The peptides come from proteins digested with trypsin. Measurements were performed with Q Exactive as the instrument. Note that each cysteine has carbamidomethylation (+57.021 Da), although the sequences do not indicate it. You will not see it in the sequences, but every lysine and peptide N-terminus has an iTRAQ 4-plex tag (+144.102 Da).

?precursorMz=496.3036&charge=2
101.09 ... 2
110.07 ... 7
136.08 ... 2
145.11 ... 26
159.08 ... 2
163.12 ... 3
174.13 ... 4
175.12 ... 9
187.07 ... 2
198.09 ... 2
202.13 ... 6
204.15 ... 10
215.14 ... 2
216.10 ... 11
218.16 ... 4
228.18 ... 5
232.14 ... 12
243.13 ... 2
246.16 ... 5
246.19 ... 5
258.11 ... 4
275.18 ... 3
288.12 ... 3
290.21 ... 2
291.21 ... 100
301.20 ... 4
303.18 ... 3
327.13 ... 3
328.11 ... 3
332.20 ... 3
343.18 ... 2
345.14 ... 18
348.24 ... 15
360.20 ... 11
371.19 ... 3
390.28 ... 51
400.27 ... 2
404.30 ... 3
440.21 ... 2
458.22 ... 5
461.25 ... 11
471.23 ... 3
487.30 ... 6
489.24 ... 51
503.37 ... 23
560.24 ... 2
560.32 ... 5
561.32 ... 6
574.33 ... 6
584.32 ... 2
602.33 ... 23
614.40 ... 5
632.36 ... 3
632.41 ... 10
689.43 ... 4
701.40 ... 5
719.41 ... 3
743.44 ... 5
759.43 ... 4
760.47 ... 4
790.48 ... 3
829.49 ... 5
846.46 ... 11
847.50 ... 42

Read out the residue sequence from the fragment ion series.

At charge 2+, a precursor m/z of 496.3036 gives a neutral mass of 990.593 Da.

Start at 19.018 (water plus a proton) and follow the y series from the C-terminus:
y1 291.21: +272.19 = K(+144.10)
y2 390.28: +99.07 = V
y3 503.37: +113.09 = L/I
y4 632.41: +129.04 = E
y5 689.43: +57.02 = G
y6 790.48: +101.05 = T
MH+ exceeds the last y ion by 201.12, corresponding to G with the terminal +144.10

b ions in order from the N-terminus, measured from a proton (1.007):
b1 202.13: +201.12 = G with the terminal +144.10
b2 303.18: +101.05 = T
b3 360.20: +57.02 = G
b4 489.24: +129.04 = E
b5 602.33: +113.09 = L/I
b6 701.40: +99.07 = V
MH+ - H2O - last b ion: 272.19 = K(+144.10)

Calculated mass 990.595 Da; matched peptide GTGEIVK. The masses do not tell L from I, so that choice is not read from the ladders.

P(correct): 99%
Peak assignments: 291.21 y1, 390.28 y2, 503.37 y3, 632.41 y4, 689.43 y5, 790.48 y6, 202.13 b1, 303.18 b2, 360.20 b3, 489.24 b4, 602.33 b5, 701.40 b6, 614.40 y4-H2O, 471.23 b4-H2O, 584.32 b5-H2O, 174.13 a1, 275.18 a2, 332.20 a3, 461.25 a4, 574.33 a5, 487.30 precursor-H2O^2, 159.08 int(TG), 187.07 int(GE), 215.14 int(EI-CO), 243.13 int(EI), 288.12 int(TGE), 145.11 intact tag